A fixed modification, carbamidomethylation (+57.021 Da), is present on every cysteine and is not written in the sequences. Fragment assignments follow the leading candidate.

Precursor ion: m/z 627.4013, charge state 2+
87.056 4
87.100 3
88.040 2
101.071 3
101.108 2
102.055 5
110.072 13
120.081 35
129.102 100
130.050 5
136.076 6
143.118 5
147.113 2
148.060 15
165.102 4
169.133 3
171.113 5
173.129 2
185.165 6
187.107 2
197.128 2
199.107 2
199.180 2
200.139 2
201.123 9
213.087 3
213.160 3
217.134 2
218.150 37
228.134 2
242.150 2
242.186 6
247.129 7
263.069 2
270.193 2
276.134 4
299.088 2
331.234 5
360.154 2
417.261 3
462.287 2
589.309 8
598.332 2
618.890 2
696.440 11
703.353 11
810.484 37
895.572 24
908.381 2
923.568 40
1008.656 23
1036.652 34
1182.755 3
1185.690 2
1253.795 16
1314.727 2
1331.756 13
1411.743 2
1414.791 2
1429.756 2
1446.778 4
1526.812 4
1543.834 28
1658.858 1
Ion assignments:
87.056 immonium N
88.040 immonium D
101.108 immonium K
185.165 a2
200.139 y2-H2O
201.123 y2-NH3
213.160 b2
218.150 y2
331.234 y3
462.287 b8²⁺
618.890 p-NH3²⁺
696.440 b6
810.484 b7
895.572 a8
923.568 b8
1008.656 a9
1036.652 b9
1253.795 p
Peptide candidates:
#1 VILRVDNIIKA (prob. 99%)
Mods: none
Molecular formula: C57H104N16O15
Monoisotopic mass: 1252.7867 Da
Error: +1.1 ppm
Share of listed intensity explained: 44%
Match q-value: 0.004

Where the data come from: Organism of origin: Homo sapiens. The study maps phosphorylation sites on recombinant human Sgk3 kinase purified from two expression hosts, insect Sf9 cells and human HEK 293T cells, to check stimulation loop, turn motif and hydrophobic motif phosphorylation. Each purified protein was digested with GluC and analysed by LC-MS/MS. Sample details: strain: HEK 293T cells (expression host); material: purified recombinant Sgk3 protein; extract: GluC digest. Protease used: Glu-C. Instrument of acquisition: Q Exactive. Where isotope peaks gave a fragment's charge, it was converted to its singly charged m/z.